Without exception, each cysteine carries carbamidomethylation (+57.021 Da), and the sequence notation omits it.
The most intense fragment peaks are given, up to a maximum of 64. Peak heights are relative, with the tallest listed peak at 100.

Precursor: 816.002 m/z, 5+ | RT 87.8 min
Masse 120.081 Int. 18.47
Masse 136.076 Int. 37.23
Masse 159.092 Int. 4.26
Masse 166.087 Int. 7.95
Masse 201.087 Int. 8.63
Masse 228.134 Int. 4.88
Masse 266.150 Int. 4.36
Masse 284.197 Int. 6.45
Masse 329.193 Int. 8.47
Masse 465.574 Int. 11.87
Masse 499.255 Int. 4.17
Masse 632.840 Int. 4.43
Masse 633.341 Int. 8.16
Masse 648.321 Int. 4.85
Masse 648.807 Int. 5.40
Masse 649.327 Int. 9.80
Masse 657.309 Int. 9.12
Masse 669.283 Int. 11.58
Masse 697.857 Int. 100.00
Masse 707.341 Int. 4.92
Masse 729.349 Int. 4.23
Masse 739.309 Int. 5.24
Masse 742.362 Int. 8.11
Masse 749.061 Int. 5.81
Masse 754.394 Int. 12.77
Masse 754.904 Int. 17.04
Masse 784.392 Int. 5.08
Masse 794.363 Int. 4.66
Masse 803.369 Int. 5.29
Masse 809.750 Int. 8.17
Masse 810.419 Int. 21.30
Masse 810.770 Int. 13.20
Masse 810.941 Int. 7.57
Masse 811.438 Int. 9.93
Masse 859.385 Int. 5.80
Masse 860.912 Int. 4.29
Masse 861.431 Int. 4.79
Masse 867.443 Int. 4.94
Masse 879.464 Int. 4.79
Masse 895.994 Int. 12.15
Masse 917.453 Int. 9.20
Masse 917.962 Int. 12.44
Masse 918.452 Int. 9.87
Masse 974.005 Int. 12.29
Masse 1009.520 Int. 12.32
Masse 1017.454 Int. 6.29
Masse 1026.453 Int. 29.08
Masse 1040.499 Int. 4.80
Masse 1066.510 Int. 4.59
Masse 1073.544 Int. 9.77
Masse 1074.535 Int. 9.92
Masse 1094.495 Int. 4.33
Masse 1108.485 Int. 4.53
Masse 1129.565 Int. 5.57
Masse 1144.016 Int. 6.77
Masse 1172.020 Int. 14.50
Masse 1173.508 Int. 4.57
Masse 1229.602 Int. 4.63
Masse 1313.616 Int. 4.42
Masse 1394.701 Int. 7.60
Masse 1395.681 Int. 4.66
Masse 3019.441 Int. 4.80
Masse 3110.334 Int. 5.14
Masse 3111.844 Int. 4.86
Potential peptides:
1) [-17.0265]-QHEDFVWLHDTLTETTDYAGLIIPPAPTKPDFDGPR	90%
Modified residues: cyclisation to pyroglutamate on the N-terminus
Elemental formula: C187H271N45O58
Share of listed intensity explained: 51%
Cleavages seen: 11 of 35
Order not shown by the fragments: Q1-V6, W7-D17, Y18-A19, P25-A26, P27-K29, P30-D33, G34-R36
Ions assigned: 697.857 (y13++) | 136.076 (imm. Y) | 1026.453 (b17++) | 120.081 (imm. F) | 1172.020 (b20++) | 754.394 (y14++) | 895.994 (y17++) | 465.574 (y13+++) | 811.438 (y15++ iso1) | 649.327 (y12++) | 329.193 (y3+) | 1394.701 (y13+) | 810.941 (y15++) | 284.197 (internal-GLI) | 1017.454 (b17-H2O++) | 859.385 (b14-NH3++) | 1129.565 (y10+) | 803.369 (y7+) | 739.309 (b6+) | 794.363 (b13-H2O++) | 266.150 (internal-PPA) | 159.092 (imm. W)

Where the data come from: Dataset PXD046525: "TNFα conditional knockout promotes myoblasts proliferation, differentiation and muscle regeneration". Derived from Mus musculus. Protease: trypsin. How were the spectra acquired? On Orbitrap Exploris 480, using HCD.